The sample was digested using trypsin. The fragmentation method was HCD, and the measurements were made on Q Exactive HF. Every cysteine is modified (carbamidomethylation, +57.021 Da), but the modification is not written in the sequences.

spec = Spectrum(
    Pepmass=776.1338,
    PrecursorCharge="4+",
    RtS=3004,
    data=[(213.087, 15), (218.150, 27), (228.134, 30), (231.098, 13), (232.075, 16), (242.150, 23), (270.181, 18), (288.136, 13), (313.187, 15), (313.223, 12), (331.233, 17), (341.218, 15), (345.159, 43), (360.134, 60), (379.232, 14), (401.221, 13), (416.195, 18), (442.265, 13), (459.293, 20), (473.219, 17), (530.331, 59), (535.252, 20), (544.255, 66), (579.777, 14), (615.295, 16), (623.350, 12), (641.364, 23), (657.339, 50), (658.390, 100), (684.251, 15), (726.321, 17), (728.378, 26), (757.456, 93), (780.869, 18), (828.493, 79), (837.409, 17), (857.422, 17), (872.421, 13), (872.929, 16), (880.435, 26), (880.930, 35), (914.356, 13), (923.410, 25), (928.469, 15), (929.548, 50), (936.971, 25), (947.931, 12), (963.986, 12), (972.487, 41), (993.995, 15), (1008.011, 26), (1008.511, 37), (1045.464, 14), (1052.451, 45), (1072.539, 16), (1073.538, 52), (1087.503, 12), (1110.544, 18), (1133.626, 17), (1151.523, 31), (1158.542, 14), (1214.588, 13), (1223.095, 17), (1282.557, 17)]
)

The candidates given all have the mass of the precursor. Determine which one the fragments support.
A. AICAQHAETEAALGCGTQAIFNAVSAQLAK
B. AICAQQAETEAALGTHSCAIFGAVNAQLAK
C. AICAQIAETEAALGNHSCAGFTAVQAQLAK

C, sequence AICAQIAETEAALGNHSCAGFTAVQAQLAK.

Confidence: 99%
Peak labels: 213.087: int. ET-H2O, 218.150: y2+, 228.134: int. VQ, 231.098: int. ET, 232.075: int. CA, 242.150: int. QI, 313.187: int. AQI, 313.223: y3-H2O+, 331.233: y3+, 345.159: b3+, 360.134: int. CAQ, 379.232: y7++, 416.195: b4+, 442.265: y4-NH3+, 459.293: y4+, 473.219: int. ICAQ, 530.331: y5+, 544.255: b5+, 641.364: y6-NH3+, 657.339: b6+, 658.390: y6+, 728.378: b7+, 757.456: y7+, 828.493: y8+, 857.422: b8+, 880.435: y17++, 880.930: y17++ M+1, 928.469: y18-NH3++, 929.548: y9+, 936.971: y18++, 963.986: y19-NH3++, 972.487: y19++, 1008.011: y20++, 1008.511: y20++ M+1, 1072.539: y21++, 1087.503: b10+, 1133.626: y11+, 1158.542: b11+, 1214.588: y24-NH3++, 1223.095: y24++